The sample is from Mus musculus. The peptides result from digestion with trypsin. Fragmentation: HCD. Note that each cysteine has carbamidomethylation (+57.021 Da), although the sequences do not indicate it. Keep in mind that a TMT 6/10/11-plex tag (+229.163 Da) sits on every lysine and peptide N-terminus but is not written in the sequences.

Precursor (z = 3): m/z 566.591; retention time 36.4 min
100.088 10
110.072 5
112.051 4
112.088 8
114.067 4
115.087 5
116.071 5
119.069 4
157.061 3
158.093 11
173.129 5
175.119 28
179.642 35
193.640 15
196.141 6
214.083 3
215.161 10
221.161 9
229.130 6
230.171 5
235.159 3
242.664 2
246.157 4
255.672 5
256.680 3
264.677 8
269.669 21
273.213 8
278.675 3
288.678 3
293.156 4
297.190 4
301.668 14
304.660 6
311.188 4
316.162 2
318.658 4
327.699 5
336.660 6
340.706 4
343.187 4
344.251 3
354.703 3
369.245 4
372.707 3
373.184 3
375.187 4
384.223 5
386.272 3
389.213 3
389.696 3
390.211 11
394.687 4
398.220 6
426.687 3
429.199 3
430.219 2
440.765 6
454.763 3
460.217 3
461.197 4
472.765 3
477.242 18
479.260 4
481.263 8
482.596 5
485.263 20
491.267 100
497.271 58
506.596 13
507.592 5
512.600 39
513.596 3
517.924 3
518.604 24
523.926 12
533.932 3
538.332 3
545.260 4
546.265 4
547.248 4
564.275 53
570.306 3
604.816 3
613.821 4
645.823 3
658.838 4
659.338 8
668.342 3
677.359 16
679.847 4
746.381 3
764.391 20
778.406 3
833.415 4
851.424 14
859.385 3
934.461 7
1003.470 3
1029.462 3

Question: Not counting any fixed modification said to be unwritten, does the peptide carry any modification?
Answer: Yes, it carries oxidation on M2, phosphorylation on S3 and oxidation on M4.

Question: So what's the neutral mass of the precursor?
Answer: The value is 1696.751 Da, the product of (m/z − 1.00728) and 3.

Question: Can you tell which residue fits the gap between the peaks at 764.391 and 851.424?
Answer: It works out to 87.033, which fits serine (S) (residue mass 87.032).

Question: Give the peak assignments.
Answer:
Imm-R-NH3	112.088
y1-NH3	158.093
y1	175.119
b1++	193.640
y2-NH3	229.130
cleaved tag	230.171
y2	246.157
b3-H3PO4++	301.668
y3-NH3	316.162
y4-NH3	373.184
b4-H3PO4++	375.187
b1	386.272
y4	390.211
y5-NH3	460.217
y5	477.242
p-H3PO4+++	533.932
p-CH4SO+++	545.260
y6-H2O	546.265
y6-NH3	547.248
y6	564.275
y7	677.359
y8-H2O	746.381
y8	764.391
y9-H2O	833.415
y9	851.424
y10-CH4SO	934.461

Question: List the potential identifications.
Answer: RM[+15.9949]S[+79.9663]M[+15.9949]SSISSGSAR - 99%

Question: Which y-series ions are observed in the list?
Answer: y1, y2, y4, y5, y6, y7, y8 and y9.

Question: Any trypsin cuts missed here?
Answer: 1 in total, after R1.

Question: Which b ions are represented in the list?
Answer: b1.

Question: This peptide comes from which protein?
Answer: Serine/threonine-protein kinase 32C (Stk32c, Q8QZV4), residues 67 to 79.